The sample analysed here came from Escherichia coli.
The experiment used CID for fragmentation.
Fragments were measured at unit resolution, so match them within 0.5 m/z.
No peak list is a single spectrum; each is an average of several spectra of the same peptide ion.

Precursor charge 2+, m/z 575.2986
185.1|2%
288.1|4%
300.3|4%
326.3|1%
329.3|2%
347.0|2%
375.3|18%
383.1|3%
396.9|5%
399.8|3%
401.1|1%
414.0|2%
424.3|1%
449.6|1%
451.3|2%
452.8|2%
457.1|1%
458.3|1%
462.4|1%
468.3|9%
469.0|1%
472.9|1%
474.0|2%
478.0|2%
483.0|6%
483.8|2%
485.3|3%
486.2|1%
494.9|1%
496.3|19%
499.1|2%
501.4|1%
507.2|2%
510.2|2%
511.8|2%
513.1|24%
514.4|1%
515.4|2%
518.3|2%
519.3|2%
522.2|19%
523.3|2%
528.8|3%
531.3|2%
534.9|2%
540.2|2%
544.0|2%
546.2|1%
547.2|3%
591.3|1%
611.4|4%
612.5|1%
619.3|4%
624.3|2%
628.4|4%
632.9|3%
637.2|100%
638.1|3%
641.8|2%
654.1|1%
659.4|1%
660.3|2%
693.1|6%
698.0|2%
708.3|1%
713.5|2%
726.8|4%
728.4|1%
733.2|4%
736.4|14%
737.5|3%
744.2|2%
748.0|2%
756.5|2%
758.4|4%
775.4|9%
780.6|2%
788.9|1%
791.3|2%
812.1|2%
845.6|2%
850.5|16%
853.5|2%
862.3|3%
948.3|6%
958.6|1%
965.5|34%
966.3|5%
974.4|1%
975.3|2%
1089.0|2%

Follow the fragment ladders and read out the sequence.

For the precursor at m/z 575.2986 in charge state 2+, the neutral mass is 1148.583 Da.

Here is the y series, read from the C-terminus and starting from water plus a proton (19.018):
y2 288.1: +269.1 = a gap that could be L/I + R
y3 375.3: +87.2 = S
y4 522.2: +146.9 = F
y5 637.2: +115.0 = D
y6 736.4: +99.2 = V
y7 850.5: +114.1 = N
y8 965.5: +115.0 = D
Taking the last y ion from MH+ leaves 184.1 = a gap that could be A + L/I, or P + S

Series: b; read from: N-terminus; start: a proton (1.007):
b ion 300.3: +299.3 = a gap that could be L/I + W
b ion 513.1: +212.8 = a gap that could be G + R, or N + V
b ion 628.4: +115.3 = D
b ion 775.4: +147.0 = F
b ion 862.3: +86.9 = S
From the last b ion to the whole peptide (MH+ - H2O): 269.3 = a gap that could be L/I + R

From these steps alone: [gap 184.1]DNVDFS[gap 269.1].

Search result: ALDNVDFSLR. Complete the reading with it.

184.1: AL, 184.121 by calculation
269.1: LR, 269.185 by calculation
The peptide's calculated mass is 1148.583 Da.

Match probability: 99%
Assignments:
- y2+, 288.1
- b3+, 300.3
- y3+, 375.3
- a5+, 485.3
- b5-NH3+, 496.3
- b5+, 513.1
- y4+, 522.2
- y4+ 13C, 523.3
- b6-NH3+, 611.4
- b6-NH3+ 13C, 612.5
- y5-H2O+, 619.3
- b6+, 628.4
- y5+, 637.2
- y5+ 13C, 638.1
- y6+, 736.4
- y6+ 13C, 737.5
- b7-NH3+, 758.4
- b7+, 775.4
- y7+, 850.5
- b8+, 862.3
- y8+, 965.5